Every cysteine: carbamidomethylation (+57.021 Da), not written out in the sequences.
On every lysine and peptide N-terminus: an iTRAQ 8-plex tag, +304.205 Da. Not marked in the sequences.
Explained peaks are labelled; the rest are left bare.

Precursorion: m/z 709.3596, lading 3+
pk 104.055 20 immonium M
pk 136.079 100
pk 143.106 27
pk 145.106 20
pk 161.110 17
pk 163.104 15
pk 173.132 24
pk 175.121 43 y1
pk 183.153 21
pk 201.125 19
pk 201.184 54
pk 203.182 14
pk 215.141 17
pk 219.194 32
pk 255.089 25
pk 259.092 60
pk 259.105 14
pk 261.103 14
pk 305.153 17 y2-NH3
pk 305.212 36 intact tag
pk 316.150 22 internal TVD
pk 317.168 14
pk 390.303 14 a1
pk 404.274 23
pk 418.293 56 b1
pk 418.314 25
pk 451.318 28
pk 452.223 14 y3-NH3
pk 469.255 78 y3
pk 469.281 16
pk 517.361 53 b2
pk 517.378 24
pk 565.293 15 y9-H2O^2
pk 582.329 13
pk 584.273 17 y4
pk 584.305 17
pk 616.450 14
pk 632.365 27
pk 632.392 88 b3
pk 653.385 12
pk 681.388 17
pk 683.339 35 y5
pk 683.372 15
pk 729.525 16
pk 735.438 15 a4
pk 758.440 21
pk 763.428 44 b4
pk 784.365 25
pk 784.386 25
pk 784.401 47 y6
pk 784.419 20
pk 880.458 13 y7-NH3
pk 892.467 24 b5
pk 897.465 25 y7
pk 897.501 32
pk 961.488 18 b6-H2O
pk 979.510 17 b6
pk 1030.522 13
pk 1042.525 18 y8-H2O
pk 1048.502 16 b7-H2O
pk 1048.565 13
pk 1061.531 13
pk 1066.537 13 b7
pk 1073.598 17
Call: LVDMESSYLTVDFFR
P(correct): 99%
Protein match: Dynamin-related protein 1C (Ahy_B03g062456, A0A444ZU90) | Protein's organism: Arachis hypogaea | Precursor neutral mass: 2125.057 Da | Order taken from the database: none

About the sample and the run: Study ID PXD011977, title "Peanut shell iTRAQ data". The sample material stems from Arachis hypogaea. The sample: run type: fraction series; material: shell; extract: high-pH reversed-phase peptide fraction; itraq channels: mixed treatment conditions. Digest: trypsin. Recorded on TripleTOF 5600.